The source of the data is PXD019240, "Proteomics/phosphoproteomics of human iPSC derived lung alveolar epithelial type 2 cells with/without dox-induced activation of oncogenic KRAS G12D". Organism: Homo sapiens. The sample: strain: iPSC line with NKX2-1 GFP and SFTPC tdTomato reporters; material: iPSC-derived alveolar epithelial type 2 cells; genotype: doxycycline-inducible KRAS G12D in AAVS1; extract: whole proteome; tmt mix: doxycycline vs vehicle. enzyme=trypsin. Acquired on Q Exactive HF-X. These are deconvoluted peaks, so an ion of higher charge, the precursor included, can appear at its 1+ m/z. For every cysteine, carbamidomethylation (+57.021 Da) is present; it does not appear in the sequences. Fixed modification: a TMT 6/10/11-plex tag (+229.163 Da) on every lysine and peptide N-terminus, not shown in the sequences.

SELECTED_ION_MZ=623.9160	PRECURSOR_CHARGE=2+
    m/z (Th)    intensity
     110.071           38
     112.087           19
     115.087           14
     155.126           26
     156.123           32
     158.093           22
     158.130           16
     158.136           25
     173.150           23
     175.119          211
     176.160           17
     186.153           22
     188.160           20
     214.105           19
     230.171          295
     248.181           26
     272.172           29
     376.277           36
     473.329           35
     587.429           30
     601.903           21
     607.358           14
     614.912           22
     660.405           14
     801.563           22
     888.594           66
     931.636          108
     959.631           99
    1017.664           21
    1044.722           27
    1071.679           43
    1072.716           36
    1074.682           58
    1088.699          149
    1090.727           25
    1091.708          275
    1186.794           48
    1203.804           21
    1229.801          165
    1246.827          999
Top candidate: KITSALR
Estimated confidence: more likely than not, 75%
Alternative assignments: KSTIALR (less likely, 10%); KTTVALR (less likely, 10%)
The fragments do not clearly separate these candidates.
Measured neutral mass: 1245.817 Da
Fragment ions, assuming the first: 175.12 y1+ | 660.41 y6+ | 587.43 b1+ | 801.56 b3+ | 888.59 b4+ | 959.63 b5+ | 1072.72 b6+ | 158.09 y1-NH3+ | 931.64 a5+ | 1044.72 a6+ | 614.91 precursor-H2O++ | 1246.83 precursor+ | 112.09 R-NH3 immonium | 230.17 intact tag